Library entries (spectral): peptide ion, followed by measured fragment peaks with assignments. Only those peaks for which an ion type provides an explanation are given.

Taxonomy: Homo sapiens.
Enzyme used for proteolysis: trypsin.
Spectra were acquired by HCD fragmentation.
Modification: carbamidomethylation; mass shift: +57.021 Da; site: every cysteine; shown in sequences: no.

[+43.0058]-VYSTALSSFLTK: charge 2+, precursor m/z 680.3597
<peaks>
120.0812  0.14 "F immonium"
129.1026  0.11 "y1-H2O"
130.0868  0.07 "y1-NH3"
136.0760  1.00 "Y immonium"
143.0818  0.33 "b1"
147.1131  0.12 "y1"
173.1290  0.07 "internal-LS-CO"
201.1235  0.06 "internal-LS"
223.1082  0.05 "internal-YS-CO"
230.1502  0.05 "y2-H2O"
248.1609  0.23 "y2"
251.1034  0.05 "internal-YS"
261.1602  0.04 "internal-FL"
304.1301  0.06 "internal-SSF-H2O"
306.1454  0.35 "b2"
322.1395  0.06 "internal-SSF"
361.2450  0.15 "y3"
375.1666  0.19 "b3-H2O"
393.1767  0.06 "b3"
435.2233  0.06 "internal-LSSF"
475.2749  0.04 "y9-H2O 2+"
476.2152  0.17 "b4-H2O"
508.3167  0.12 "y4"
547.2531  0.31 "b5-H2O"
565.2607  0.05 "b5"
595.3467  0.20 "y5"
682.3777  0.44 "y6"
795.4636  0.38 "y7"
866.5005  0.35 "y8"
967.5480  0.22 "y9"
1054.5787  0.28 "y10"
1217.6407  0.16 "y11"
</peaks>
Chance of being right: 99%

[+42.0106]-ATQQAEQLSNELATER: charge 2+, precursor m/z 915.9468
<peaks>
101.0704  0.07 "Q immonium"
175.1184  0.13 "y1"
187.1060  0.05 "a2"
197.0914  0.24 "b2-H2O"
215.1026  0.09 "b2"
230.1149  0.04 "internal-TQ"
257.1237  0.18 "internal-QQ"
304.1621  0.11 "y2"
311.1330  0.06 "internal-QAE-H2O"
325.1503  0.24 "b3-H2O"
328.1599  0.05 "internal-QQA"
329.1461  0.06 "internal-QAE"
343.1590  0.14 "b3"
405.2088  0.21 "y3"
453.2099  0.09 "b4-H2O"
457.2046  0.06 "internal-QQAE"
471.2185  0.35 "b4"
476.2457  0.27 "y4"
524.2421  0.07 "b5-H2O"
542.2551  0.38 "b5"
589.3281  0.16 "y5"
653.2880  0.04 "b6-H2O"
671.2935  0.13 "b6"
718.3738  0.12 "y6"
735.8638  0.05 "y13-H2O 2+"
799.3557  0.13 "b7"
799.8884  0.14 "y14-H2O 2+"
800.3796  0.06 "y14-NH3 2+"
832.4109  0.19 "y7"
912.4363  0.17 "b8"
919.4447  1.00 "y8"
1032.5280  0.57 "y9"
1143.5524  0.11 "y10-NH3"
1160.5868  0.69 "y10"
1242.5642  0.07 "b11"
1271.6215  0.06 "y11-H2O"
1272.5930  0.05 "y11-NH3"
1289.6304  0.87 "y11"
1343.6426  0.06 "y12-NH3"
1360.6675  0.90 "y12"
1471.7129  0.09 "y13-NH3"
1488.7273  0.44 "y13"
1599.7606  0.06 "y14-NH3"
1616.7881  0.14 "y14"
</peaks>
Chance of being right: 99%

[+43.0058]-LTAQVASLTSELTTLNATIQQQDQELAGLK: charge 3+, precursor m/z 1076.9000
<peaks>
129.1029  0.22 "a1"
147.1126  0.22 "y1"
157.0977  0.20 "b1"
240.1347  0.21 "b2-H2O"
258.1457  0.24 "b2"
301.1512  0.31 "internal-TAQ"
311.1708  0.62 "b3-H2O"
329.1807  0.66 "b3"
388.2529  0.21 "y4"
457.2383  0.90 "b4"
501.3367  0.19 "y5"
556.3109  1.00 "b5"
873.4695  0.30 "y8"
928.4929  0.23 "b9"
1001.5269  0.57 "y9"
1129.5798  0.64 "y10"
1240.6195  0.29 "b12-NH3"
1257.6333  0.65 "y11"
1370.7053  0.60 "y12"
1450.7394  0.30 "y27 2+"
1471.7889  0.26 "y13"
1542.8014  0.24 "y14"
1656.8567  0.30 "y15"
</peaks>
Chance of being right: 99%

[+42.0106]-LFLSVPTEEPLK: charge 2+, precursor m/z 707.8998
<peaks>
120.0819  0.25 "F immonium"
128.1082  0.21 "a1"
129.1035  0.11 "y1-H2O"
130.0875  0.03 "y1-NH3"
147.1142  0.07 "y1"
169.0986  0.01 "internal-SV-H2O"
173.1299  0.03 "internal-LS-CO"
187.1105  0.01 "internal-SV"
197.1304  0.02 "internal-VP"
201.1250  0.03 "internal-LS"
233.1668  0.08 "internal-FL-CO"
261.1615  0.07 "internal-FL"
275.1772  0.53 "a2"
285.1628  0.14 "b2-H2O"
303.1728  0.59 "b2"
357.2522  0.25 "y3"
398.2476  0.03 "b3-H2O"
416.2549  0.14 "b3"
457.1941  0.08 "internal-PTEE"
468.2837  0.08 "y4-H2O"
485.2799  0.32 "b4-H2O"
486.2893  0.14 "y4"
503.2882  0.08 "b4"
795.4193  0.02 "y7-H2O"
813.4412  1.00 "y7"
912.5079  0.11 "y8"
999.5444  0.48 "y9"
1112.6259  0.36 "y10"
1259.6924  0.03 "y11"
</peaks>
Chance of being right: 99%

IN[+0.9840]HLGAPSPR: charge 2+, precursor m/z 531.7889
<peaks>
110.0719  0.13 "H immonium"
175.1191  0.03 "y1"
223.1556  0.05 "internal-HL-CO"
225.0986  0.14 "internal-N[+0.9840]H-CO"
251.1505  0.07 "internal-HL"
253.0936  0.16 "internal-N[+0.9840]H"
255.1456  0.08 "y2-NH3"
272.1733  0.04 "y2"
338.1830  0.08 "a3"
348.1672  0.23 "b3-H2O"
349.1485  0.08 "b3-NH3"
359.2042  0.02 "y3"
366.1775  0.30 "b3"
417.7333  0.22 "y8 2+"
439.2307  0.04 "y4-NH3"
451.2672  0.07 "a4"
456.2572  0.28 "y4"
461.2511  0.06 "b4-H2O"
466.2415  0.13 "y9-H2O 2+"
475.2468  0.19 "y9 2+"
479.2627  0.08 "b4"
518.2734  0.03 "b5-H2O"
522.7843  0.18 "prec-H2O 2+"
527.2953  0.10 "y5"
536.2832  0.02 "b5"
584.3161  1.00 "y6"
589.3127  0.03 "b6-H2O"
607.3184  0.04 "b6"
697.4006  0.67 "y7"
834.4599  0.03 "y8"
949.4944  0.04 "y9"
</peaks>
Chance of being right: 99%

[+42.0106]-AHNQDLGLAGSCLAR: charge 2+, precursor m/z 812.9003
<peaks>
101.0719  0.09 "Q immonium"
110.0722  1.00 "H immonium"
158.0942  0.04 "y1-NH3"
171.1134  0.07 "internal-LG"
175.1202  0.30 "y1"
185.1301  0.04 "internal-LA"
223.1209  0.07 "a2"
233.1054  0.04 "b2-H2O"
242.1508  0.06 "internal-GLA"
251.1153  0.54 "b2"
252.1111  0.16 "internal-HN"
299.1729  0.08 "internal-GLAG"
347.1502  0.04 "b3-H2O"
365.1581  0.19 "b3"
493.2179  0.08 "b4"
495.1993  0.05 "internal-HNQD"
591.2239  0.05 "b5-NH3"
608.2439  0.16 "b5"
663.3255  0.13 "y6"
721.3333  0.07 "b6"
734.3658  0.18 "y7"
747.3828  0.24 "y14-H2O 2+"
747.8680  0.04 "y14-NH3 2+"
756.3806  0.09 "y14 2+"
778.3557  0.06 "b7"
804.3891  0.08 "prec-NH3 2+"
847.4446  0.07 "y8"
904.4726  0.32 "y9"
1017.5582  0.24 "y10"
1132.5815  0.19 "y11"
1243.6226  0.07 "y12-NH3"
1260.6372  0.17 "y12"
1357.6656  0.04 "y13-NH3"
1374.6884  0.22 "y13"
</peaks>
Chance of being right: 99%